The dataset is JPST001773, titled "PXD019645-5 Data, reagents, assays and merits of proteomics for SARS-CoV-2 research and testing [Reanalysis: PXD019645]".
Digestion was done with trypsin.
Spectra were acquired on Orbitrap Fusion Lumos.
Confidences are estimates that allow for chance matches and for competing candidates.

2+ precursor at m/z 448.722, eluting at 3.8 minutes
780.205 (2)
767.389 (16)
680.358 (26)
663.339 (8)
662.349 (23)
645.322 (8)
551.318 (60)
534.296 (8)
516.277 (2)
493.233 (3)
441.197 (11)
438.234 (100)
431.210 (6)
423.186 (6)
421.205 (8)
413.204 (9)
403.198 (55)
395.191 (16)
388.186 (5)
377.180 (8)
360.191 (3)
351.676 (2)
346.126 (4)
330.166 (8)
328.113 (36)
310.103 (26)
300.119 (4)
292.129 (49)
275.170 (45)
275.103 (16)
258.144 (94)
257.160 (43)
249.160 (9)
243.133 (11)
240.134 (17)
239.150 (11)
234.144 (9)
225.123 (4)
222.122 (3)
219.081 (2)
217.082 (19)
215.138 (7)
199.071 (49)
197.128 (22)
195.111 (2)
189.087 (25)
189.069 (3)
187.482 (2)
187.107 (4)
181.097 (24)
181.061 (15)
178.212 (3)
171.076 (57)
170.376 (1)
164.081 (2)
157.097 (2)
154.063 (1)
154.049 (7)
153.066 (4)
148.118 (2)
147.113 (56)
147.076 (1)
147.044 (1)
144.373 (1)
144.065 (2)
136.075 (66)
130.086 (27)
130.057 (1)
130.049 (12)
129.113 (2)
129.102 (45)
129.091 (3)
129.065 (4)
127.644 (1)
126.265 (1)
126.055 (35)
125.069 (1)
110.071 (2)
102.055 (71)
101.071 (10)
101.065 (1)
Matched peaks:
m/z 147.113: y1 +K
m/z 275.170: y2 +Q
m/z 438.234: y3 +Y
m/z 551.318: y4 +L
m/z 680.358: y5 +E
m/z 767.389: y6 +S
m/z 217.082: b2 +ES
m/z 346.126: b3 +E
m/z 129.102: y1-H2O
m/z 130.086: y1-NH3
m/z 257.160: y2-H2O
m/z 258.144: y2-NH3
m/z 421.205: y3-NH3
m/z 534.296: y4-NH3
m/z 662.349: y5-H2O
m/z 663.339: y5-NH3
m/z 199.071: b2-H2O
m/z 328.113: b3-H2O
m/z 441.197: b4-H2O
m/z 102.055: a1
m/z 189.087: a2
m/z 215.138: internal EL-CO
m/z 225.123: internal EL-H2O
m/z 243.133: internal EL
m/z 292.129: internal YQ
m/z 330.166: internal SEL
m/z 101.071: imm(Q)
m/z 136.075: imm(Y)
m/z 148.118: y1 isotope
Potential peptides:
1) ESELYQK (99%)
Modifications: none; Matched intensity: 68%; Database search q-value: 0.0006